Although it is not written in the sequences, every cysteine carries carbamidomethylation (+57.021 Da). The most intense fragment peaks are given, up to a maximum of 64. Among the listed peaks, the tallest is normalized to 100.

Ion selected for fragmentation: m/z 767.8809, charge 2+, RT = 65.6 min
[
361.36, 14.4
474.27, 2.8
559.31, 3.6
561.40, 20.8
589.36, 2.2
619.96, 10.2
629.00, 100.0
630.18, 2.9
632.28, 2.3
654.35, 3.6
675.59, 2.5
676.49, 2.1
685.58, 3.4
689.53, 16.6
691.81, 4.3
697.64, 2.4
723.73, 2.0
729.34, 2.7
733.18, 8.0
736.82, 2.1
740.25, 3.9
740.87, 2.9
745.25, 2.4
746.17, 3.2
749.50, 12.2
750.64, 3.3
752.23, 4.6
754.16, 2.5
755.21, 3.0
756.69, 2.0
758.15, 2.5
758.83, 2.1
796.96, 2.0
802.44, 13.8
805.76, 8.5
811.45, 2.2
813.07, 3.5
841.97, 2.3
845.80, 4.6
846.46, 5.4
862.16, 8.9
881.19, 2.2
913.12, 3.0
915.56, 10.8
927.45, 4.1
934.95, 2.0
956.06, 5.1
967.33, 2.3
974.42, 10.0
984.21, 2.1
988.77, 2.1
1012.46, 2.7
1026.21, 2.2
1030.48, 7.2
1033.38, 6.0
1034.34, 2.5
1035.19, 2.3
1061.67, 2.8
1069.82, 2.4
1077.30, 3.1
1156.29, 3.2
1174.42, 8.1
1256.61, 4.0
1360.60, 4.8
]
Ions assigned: 361.36 = y2, 474.27 = y3, 561.40 = y4, 689.53 = y5, 802.44 = y6, 915.56 = y7, 1030.48 = y8, 1256.61 = y10, 629.00 = y10(2+), 733.18 = b6, 846.46 = b7, 974.42 = b8, 1174.42 = b10, 1360.60 = b11, 1012.46 = y8-H2O, 619.96 = b5 or y10-H2O(2+)
First choice: YDPEDLLQSLWR [0.99]
Modifications: none; Molecular formula: C70H103N17O22; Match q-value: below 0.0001; Order not fixed by the main ion series: Y1-D2, P3-E4

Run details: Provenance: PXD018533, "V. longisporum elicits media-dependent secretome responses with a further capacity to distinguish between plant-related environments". Sample species: Verticillium longisporum. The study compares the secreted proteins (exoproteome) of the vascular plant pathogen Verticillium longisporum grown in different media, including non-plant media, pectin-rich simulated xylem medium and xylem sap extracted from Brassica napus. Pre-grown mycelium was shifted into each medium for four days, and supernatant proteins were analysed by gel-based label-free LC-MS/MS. Conditions of this sample: strain: Vl43; material: culture supernatant (exoproteome); medium: simulated xylem medium; time: 4 days in test medium after 4 days pre-culture. The protease here was trypsin. Spectra from LTQ Orbitrap Velos, fragmentation method CID. Low-resolution MS/MS; allow 0.5 m/z on fragment masses.